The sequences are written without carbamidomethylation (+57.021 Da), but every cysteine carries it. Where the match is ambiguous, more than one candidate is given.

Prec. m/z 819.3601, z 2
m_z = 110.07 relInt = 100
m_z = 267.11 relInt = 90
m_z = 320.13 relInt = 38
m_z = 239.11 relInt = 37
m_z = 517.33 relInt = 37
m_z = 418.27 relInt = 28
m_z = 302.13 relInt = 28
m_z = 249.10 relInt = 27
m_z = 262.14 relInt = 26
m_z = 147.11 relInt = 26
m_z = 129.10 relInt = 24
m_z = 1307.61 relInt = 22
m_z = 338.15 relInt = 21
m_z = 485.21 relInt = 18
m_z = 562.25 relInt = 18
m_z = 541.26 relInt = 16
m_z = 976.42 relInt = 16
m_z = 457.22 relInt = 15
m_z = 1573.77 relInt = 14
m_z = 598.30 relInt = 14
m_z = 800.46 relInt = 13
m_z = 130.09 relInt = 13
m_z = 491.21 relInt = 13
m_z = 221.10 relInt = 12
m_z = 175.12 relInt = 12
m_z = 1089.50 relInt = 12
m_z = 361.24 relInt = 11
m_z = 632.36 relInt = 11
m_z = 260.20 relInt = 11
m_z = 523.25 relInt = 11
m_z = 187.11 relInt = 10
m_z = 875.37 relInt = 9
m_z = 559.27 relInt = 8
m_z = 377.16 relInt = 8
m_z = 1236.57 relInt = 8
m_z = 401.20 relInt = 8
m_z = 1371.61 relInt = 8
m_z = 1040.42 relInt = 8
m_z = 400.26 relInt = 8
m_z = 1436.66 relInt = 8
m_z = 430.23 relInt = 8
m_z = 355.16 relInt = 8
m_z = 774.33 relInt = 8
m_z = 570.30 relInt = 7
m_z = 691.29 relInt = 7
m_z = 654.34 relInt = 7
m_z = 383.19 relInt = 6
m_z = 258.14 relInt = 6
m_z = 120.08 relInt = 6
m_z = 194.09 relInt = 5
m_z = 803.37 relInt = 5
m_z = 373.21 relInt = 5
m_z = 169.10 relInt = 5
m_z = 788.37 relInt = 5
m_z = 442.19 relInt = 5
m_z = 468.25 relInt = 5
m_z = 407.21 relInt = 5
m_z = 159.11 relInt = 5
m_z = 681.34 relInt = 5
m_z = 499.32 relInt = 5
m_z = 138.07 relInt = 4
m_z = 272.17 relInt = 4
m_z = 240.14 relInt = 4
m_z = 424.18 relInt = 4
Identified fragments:
- 147.11: y1+ +K
- 262.14: y2+ +D
- 377.16: y3+ +D
- 491.21: y4+ +N
- 562.25: y5+ +A
- 691.29: y6+ +E
- 1040.42: y9+ +TTM[Oxidation]
- 1371.61: y12+ +AFL
- 267.11: b2+ +HE
- 338.15: b3+ +A
- 485.21: b4+ +F
- 598.30: b5+ +L
- 129.10: y1-H2O+
- 130.09: y1-NH3+
- 774.33: y7-CH4SO+
- 875.37: y8-CH4SO+
- 976.42: y9-CH4SO+
- 1089.50: y10-CH4SO+
- 1236.57: y11-CH4SO+
- 1307.61: y12-CH4SO+
- 1436.66: y13-CH4SO+
- 249.10: b2-H2O+
- 320.13: b3-H2O+
- 681.34: b6-H2O+
- 239.11: a2+
- 457.22: a4+
- 570.30: a5+
- 110.07: imm H
- 120.08: imm F
Match: HEAFLTTM[Oxidation]EANDDK
Reliability: 0.99
Mods: oxidation on M8
Chemical formula: C68H104N18O27S
Precursor error: +1.1 ppm
Bonds covered: 10 of 13
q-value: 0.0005
Residues whose order the peaks leave open: H1-E2, T6-M8

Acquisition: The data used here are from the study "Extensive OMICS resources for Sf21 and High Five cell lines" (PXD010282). The study covers Spodoptera frugiperda and Trichoplusia ni. Conditions of this sample: strain: Sf21; material: cells; extract: tryptic peptides, high pH reversed-phase prefractionated; method: MaxQuant Andromeda peak list, HCD FTMS. The proteins were cleaved with trypsin. The peak lists were processed by MaxQuant, which moves fragments of known charge to their 1+ m/z.